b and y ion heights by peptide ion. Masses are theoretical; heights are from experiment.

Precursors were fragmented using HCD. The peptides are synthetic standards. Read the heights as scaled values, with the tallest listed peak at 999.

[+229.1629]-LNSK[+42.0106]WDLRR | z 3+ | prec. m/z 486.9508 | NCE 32
175.119 : 300 [y1]
222.656 : 999 [y3^2]
280.169 : 20 [y4^2]
331.220 : 20 [y2]
343.254 : 60 [b1]
373.209 : 30 [y5^2]
444.304 : 40 [y3]
450.761 : 20 [b5^2]
457.297 : 80 [b2]
501.778 : 30 [y7^2]
544.329 : 140 [b3]
558.799 : 50 [y8^2]
642.867 : 120 [b8^2]
714.435 : 130 [b4]
745.410 : 40 [y5]
1015.541 : 220 [b6]

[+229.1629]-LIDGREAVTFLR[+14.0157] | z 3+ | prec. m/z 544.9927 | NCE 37
189.135 : 230 [y1]
302.219 : 20 [y2]
343.254 : 90 [b1]
392.748 : 60 [b5^2]
449.287 : 30 [y3]
456.338 : 60 [b2]
457.269 : 20 [b6^2]
492.787 : 20 [b7^2]
531.806 : 999 [y9^2]
542.322 : 30 [b8^2]
550.335 : 120 [y4]
571.365 : 400 [b3]
589.320 : 20 [y10^2]
592.845 : 70 [b9^2]
628.387 : 20 [b4]
645.862 : 20 [y11^2]
649.403 : 50 [y5]
666.380 : 70 [b10^2]
720.440 : 50 [y6]
722.922 : 30 [b11^2]
849.483 : 40 [y7]

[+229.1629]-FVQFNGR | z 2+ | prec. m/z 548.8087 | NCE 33
175.119 : 889 [y1]
232.140 : 240 [y2]
346.183 : 140 [y3]
377.239 : 999 [b1]
476.307 : 849 [b2]
493.252 : 210 [y4]
604.366 : 919 [b3]
621.310 : 260 [y5]
720.379 : 440 [y6]
751.434 : 280 [b4]
865.477 : 230 [b5]
922.498 : 190 [b6]